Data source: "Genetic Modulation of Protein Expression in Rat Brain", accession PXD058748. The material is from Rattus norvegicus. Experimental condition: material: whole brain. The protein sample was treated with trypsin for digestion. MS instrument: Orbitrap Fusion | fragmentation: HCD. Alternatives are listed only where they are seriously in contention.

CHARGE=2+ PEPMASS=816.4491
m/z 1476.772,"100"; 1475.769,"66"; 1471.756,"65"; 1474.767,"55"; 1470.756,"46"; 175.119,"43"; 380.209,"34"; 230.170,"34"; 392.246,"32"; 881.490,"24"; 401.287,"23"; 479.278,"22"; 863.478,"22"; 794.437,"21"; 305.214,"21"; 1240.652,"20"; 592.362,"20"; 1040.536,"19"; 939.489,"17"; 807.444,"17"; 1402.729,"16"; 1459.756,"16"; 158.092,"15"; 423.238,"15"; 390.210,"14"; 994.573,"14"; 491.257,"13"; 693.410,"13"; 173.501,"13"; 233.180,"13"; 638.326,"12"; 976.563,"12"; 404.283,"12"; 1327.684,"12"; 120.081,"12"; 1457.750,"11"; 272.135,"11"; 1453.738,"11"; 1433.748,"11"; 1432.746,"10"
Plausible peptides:
#1 (+304.21)-SSLTSTIFTTGGR: 0.99
Mods: a TMTpro tag on the N-terminus | Theoretical neutral mass: 1630.8851 Da | Precursor mass error: -0.9 ppm | Intensity explained: 39% | Backbone bonds with an ion: 9 of 12 | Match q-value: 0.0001 | Taxon: Rattus norvegicus | Observed mass: 1630.884 Da
Peaks accounted for:
175.119	y1
390.210	y4
491.257	y5
638.326	y6
939.489	y9
1040.536	y10
1240.652	y12
392.246	b1
479.278	b2
592.362	b3
693.410	b4
881.490	b6
994.573	b7
158.092	y1-NH3
272.135	y3-NH3
863.478	b6-H2O
976.563	b7-H2O
807.444	parent-H2O^2
120.081	F immonium
305.214	intact tag